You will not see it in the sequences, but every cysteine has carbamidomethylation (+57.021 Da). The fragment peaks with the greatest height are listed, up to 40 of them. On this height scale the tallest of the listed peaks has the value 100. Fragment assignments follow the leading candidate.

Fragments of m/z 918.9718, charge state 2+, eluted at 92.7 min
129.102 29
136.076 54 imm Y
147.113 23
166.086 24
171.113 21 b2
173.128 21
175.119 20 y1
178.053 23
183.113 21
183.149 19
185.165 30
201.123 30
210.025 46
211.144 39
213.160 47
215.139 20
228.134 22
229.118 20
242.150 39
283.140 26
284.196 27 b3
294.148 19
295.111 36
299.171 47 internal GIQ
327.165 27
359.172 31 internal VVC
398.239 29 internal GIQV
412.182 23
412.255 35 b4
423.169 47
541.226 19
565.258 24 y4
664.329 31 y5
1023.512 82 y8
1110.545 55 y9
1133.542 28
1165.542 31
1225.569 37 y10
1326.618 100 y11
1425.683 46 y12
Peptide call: IGIQVTDSPYVVVCMR (99%)
PTMs: only the fixed ones | Molecular formula: C80H133N21O24S2 | Precursor error: +0.9 ppm | Share of listed intensity explained: 48% | Cleavages seen: 10 of 15 | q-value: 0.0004 | Protein match: phosphoenolpyruvate carboxykinase (GTP) (PLOB_00004381, A0ABN8QBF0) | Location: 153-168 | Neutral mass: 1835.929 Da

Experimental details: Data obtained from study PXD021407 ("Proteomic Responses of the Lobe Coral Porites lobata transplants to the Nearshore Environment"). The origin of the sample is Porites lobata. The sample: material: coral fragment; extract: host S9 post-mitochondrial protein fraction, tryptic digest. Digestion of the proteins employed trypsin. Instrument and fragmentation method: Q Exactive, HCD.